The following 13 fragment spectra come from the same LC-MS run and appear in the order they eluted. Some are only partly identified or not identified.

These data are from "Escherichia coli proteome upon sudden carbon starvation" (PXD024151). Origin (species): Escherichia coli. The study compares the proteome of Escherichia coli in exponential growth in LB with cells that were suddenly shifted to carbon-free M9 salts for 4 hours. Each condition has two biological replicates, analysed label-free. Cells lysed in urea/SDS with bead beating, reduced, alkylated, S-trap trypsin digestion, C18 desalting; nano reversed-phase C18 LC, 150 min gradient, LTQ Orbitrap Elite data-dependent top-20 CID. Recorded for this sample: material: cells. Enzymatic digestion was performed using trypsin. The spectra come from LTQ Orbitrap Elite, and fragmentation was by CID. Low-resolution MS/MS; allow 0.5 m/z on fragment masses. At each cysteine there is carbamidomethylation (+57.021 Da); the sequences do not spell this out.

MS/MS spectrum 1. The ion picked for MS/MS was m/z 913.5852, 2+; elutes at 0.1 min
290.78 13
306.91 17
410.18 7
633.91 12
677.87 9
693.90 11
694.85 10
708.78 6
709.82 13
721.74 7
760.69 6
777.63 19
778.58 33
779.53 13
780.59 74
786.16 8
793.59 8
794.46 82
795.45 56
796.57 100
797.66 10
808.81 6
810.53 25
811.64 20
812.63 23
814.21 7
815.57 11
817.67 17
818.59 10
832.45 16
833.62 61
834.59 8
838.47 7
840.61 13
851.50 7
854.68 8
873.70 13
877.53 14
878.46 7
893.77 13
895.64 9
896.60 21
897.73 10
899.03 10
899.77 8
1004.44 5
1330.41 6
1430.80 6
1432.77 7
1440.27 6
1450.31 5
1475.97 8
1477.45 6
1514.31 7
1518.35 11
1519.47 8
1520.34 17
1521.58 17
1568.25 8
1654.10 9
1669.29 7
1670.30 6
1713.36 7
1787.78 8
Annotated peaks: none
Peptide: no reliable match

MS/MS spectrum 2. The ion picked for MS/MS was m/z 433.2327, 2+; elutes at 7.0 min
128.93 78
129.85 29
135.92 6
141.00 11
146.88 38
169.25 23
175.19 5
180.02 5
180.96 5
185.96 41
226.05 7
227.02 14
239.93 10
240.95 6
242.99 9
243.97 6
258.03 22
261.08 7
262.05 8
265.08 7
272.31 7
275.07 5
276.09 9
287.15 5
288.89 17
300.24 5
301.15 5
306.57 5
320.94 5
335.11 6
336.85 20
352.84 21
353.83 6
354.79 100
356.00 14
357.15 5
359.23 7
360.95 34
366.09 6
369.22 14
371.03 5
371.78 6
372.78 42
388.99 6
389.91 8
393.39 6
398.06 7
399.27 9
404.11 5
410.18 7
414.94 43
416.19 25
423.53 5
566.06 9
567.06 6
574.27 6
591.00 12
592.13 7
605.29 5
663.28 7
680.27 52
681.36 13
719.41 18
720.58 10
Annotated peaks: none
Peptide: unknown

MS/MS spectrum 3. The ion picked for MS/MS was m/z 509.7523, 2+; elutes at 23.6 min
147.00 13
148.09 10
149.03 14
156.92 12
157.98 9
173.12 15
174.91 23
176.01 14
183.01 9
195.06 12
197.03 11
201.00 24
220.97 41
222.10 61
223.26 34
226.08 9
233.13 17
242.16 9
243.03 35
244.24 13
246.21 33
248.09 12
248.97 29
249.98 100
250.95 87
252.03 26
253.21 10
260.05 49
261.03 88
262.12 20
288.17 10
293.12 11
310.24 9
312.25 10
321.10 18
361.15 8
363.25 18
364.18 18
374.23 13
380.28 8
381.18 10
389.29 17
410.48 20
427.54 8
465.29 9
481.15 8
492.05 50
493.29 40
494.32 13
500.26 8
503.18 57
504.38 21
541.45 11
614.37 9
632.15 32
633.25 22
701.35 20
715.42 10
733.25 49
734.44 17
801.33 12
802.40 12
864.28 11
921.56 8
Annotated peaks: none
Peptide: unknown

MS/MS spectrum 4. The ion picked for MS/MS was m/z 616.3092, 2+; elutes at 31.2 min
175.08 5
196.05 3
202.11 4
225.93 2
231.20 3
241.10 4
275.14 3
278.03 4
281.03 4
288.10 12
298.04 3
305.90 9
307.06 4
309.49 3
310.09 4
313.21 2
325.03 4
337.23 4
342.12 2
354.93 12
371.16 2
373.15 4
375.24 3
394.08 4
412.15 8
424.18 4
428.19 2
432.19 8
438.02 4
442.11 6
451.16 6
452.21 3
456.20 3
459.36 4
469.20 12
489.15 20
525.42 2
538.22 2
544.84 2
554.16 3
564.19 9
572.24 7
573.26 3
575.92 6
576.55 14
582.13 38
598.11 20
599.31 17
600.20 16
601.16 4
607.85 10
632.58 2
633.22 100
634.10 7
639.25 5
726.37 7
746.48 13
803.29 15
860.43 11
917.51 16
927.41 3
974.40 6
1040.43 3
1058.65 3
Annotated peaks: none
Peptide: unidentified

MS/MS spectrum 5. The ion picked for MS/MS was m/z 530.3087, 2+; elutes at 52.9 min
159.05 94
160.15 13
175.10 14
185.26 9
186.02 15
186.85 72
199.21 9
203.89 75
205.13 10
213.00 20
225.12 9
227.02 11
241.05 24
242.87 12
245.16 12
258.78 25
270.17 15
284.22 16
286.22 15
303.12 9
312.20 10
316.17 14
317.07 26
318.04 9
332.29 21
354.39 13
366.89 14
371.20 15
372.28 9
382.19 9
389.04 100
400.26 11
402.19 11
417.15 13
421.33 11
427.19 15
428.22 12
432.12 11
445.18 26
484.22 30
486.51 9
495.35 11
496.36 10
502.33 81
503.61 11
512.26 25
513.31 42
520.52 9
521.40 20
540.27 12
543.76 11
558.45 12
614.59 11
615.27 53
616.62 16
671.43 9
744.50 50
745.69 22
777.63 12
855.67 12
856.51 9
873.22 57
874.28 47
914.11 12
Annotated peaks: none
Peptide: none found

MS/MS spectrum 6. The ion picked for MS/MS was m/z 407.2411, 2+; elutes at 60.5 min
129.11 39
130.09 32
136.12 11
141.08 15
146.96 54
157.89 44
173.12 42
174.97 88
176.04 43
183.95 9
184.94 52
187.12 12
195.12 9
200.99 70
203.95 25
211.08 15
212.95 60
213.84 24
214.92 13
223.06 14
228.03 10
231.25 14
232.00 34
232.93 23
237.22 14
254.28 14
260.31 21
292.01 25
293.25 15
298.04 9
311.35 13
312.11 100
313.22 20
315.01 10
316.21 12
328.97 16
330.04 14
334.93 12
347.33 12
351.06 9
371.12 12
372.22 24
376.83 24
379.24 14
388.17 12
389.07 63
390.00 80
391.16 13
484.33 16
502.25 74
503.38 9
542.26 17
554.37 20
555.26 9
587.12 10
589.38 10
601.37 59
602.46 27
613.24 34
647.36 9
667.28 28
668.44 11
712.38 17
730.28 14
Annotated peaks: none
Peptide: not identified

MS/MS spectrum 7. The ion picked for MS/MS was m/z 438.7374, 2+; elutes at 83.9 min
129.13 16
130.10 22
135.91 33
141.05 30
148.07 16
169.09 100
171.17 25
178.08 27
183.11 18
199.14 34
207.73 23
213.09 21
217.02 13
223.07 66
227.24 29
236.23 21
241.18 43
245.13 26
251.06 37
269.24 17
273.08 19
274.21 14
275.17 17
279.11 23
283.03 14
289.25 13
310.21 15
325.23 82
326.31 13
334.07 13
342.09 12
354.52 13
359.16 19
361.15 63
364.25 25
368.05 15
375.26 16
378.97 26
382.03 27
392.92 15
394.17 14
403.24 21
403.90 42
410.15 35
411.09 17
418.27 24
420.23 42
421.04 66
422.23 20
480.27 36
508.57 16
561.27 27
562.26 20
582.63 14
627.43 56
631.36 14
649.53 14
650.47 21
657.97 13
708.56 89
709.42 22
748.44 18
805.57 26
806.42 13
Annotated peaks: {"375.26": "y3+ +VEK", "561.27": "y4+ +W", "708.56": "y5+ +F", "805.57": "y6+ +P", "169.09": "b2+ +AP", "129.13": "y1-H2O+", "130.10": "y1-NH3+", "141.05": "a2+", "709.42": "y5+ iso1", "806.42": "y6+ iso1"}
Peptide: APFWVEK [40%]

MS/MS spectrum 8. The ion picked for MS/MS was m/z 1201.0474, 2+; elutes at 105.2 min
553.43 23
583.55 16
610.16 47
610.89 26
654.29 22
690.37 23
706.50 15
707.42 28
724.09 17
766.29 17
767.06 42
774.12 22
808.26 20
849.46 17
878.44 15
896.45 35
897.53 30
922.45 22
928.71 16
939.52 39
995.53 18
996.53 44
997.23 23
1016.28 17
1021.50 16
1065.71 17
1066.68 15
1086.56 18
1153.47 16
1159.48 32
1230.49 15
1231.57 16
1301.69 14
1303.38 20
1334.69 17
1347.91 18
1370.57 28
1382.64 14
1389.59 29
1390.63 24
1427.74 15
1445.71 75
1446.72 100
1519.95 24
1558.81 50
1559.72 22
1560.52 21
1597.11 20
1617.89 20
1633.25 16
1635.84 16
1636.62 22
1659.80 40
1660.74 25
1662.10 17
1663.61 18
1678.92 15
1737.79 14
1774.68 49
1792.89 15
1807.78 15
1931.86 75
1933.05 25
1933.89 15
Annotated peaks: {"553.43": "y5+", "610.16": "y6+ +G", "1301.69": "y12+", "1445.71": "y14+ +GS", "1558.81": "y15+ +I", "1659.80": "y16+ +T", "1931.86": "y19+ +GTN", "1016.28": "y20++ +V", "1678.92": "b17+", "706.50": "y7-NH3+", "1427.74": "y14-H2O+", "939.52": "b10-NH3+", "995.53": "b11-H2O+", "928.71": "a10+", "996.53": "y9-H2O+ or b11-NH3+", "1370.57": "y13-H2O+ or b15-NH3+", "1559.72": "y15+ iso1", "1933.05": "y19+ iso1"}
Peptide: NGQAVGTNTIGSSEACMLGGM[Oxidation]AMK [45%]; NGQAVGTNTIGSSEACMLGGMAM[Oxidation]K [40%]

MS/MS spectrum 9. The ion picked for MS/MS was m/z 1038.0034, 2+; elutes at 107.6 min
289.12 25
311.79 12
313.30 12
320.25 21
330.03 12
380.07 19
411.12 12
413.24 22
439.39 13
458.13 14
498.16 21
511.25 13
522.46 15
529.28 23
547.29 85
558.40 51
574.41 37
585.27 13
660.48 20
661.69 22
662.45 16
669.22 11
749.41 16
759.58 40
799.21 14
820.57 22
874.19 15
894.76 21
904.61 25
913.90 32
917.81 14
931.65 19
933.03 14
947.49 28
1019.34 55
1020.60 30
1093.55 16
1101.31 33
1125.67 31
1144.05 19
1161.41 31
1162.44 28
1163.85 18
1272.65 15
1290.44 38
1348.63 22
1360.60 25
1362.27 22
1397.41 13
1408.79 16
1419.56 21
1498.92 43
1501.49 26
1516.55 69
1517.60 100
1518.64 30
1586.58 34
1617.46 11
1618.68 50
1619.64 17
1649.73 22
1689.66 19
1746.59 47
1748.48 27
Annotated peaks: none
Peptide: unknown

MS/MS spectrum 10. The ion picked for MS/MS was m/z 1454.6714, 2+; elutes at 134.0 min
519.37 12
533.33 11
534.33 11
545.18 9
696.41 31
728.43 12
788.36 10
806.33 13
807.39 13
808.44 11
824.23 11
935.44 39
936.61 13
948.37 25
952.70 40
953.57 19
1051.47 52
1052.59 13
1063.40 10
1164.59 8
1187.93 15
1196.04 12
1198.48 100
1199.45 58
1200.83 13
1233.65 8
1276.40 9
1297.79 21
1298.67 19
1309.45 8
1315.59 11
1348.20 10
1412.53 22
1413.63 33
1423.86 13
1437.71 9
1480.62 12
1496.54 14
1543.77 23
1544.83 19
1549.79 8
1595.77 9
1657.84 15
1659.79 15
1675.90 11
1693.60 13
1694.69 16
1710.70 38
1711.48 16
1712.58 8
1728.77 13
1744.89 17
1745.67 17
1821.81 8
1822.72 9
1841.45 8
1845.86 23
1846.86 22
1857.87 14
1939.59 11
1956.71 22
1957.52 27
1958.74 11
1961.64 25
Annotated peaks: {"533.33": "y5+", "696.41": "y6+ +Y", "824.23": "y7+ +Q", "952.70": "y8+ +Q", "1051.47": "y9+ +V", "1198.48": "y10+ +F", "1297.79": "y11+ +V", "1412.53": "y12+ +D", "1543.77": "y13+ +M", "1657.84": "y14+ +N", "1744.89": "y15+ +S", "1845.86": "y16+ +T", "1309.45": "y23++", "519.37": "b4+", "948.37": "b8+", "1063.40": "b9+ +D", "1164.59": "b10+ +T", "1496.54": "b13+ +SNM", "1710.70": "b15+ +DV", "1857.87": "b16+ +F", "1956.71": "b17+ +V", "806.33": "y7-H2O+", "935.44": "y8-NH3+", "1233.65": "b11-H2O+", "1693.60": "b15-NH3+", "936.61": "y8-NH3+ iso1", "953.57": "y8+ iso1", "1052.59": "y9+ iso1", "1199.45": "y10+ iso1", "1298.67": "y11+ iso1", "1544.83": "y13+ iso1", "1694.69": "b15-NH3+ iso1", "1846.86": "y16+ iso1", "1957.52": "b17+ iso1"}
Peptide: YQLNPQGM[Oxidation]DTSNMDVFVQQYADTVK [99%]

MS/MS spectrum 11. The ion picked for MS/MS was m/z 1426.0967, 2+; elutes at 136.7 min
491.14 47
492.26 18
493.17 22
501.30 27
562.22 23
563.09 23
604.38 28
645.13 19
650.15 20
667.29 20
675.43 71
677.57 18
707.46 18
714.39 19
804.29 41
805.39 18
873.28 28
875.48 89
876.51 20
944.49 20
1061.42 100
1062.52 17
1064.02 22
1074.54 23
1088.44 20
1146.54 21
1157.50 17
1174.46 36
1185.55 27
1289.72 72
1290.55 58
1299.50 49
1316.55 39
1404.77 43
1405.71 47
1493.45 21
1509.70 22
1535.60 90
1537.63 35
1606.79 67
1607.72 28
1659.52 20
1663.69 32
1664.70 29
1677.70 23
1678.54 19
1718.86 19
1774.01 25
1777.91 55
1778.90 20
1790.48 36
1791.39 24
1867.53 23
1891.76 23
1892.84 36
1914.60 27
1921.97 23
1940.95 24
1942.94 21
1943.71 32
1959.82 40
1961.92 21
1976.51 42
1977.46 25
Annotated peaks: {"491.14": "y4+", "604.38": "y5+ +L", "675.43": "y6+ +A", "804.29": "y7+ +E", "875.48": "y8+ +A", "1061.42": "y9+ +W", "1174.46": "y10+ +L", "1289.72": "y11+ +D", "1404.77": "y12+ +D", "1535.60": "y13+ +M", "1606.79": "y14+ +A", "1663.69": "y15+ +G", "1777.91": "y16+ +N", "1891.76": "y17+ +N", "562.22": "b5+", "1074.54": "b10+", "1316.55": "b13+ +NGA", "1677.70": "b16+ +MDD", "1790.48": "b17+ +L", "1976.51": "b18+ +W", "1157.50": "y10-NH3+", "1659.52": "b16-H2O+", "492.26": "y4+ iso1", "805.39": "y7+ iso1", "876.51": "y8+ iso1", "1062.52": "y9+ iso1", "1290.55": "y11+ iso1", "1607.72": "y14+ iso1", "1664.70": "y15+ iso1", "1678.54": "b16+ iso1", "1778.90": "y16+ iso1", "1791.39": "b17+ iso1", "1977.46": "b18+ iso1"}
Peptide: SDMNNPADDNNGAMDDLWAEALSEQK [99%]

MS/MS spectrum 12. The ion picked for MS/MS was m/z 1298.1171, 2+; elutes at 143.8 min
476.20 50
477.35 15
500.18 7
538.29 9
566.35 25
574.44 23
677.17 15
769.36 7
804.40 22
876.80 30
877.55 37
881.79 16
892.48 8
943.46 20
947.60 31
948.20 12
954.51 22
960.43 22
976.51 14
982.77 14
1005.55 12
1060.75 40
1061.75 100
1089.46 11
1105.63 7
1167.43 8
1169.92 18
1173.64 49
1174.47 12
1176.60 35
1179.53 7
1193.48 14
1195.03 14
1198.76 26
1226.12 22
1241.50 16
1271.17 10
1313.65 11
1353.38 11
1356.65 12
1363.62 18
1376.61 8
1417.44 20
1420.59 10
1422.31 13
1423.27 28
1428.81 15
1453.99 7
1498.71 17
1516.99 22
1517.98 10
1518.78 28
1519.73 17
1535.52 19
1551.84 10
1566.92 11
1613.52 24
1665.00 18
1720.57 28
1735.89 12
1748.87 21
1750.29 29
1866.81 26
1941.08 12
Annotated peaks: {"476.20": "y4+", "876.80": "y8+", "947.60": "y9+ +A", "1060.75": "y10+ +L", "1173.64": "y11+ +I", "1516.99": "y14+ +DDI", "1061.75": "b10-H2O+", "1176.60": "b11-H2O+", "1518.78": "b14-NH3+", "477.35": "y4+ iso1", "1174.47": "y11+ iso1", "1517.98": "y14+ iso1", "1519.73": "b14-NH3+ iso1"}
Peptide: AEAVCSQDAM[Oxidation]DDIILASDVVMVAR [90%]

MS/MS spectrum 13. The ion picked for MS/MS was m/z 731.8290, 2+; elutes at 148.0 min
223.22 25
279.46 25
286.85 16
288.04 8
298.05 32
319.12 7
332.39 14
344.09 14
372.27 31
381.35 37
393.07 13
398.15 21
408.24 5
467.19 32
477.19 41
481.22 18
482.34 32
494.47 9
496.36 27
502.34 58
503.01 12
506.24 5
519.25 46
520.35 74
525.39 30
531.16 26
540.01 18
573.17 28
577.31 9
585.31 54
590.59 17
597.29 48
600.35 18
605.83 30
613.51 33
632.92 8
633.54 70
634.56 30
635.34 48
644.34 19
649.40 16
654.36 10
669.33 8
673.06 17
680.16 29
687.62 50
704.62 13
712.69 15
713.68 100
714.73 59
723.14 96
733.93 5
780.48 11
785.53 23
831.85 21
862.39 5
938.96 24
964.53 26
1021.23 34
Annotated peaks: none
Peptide: not identified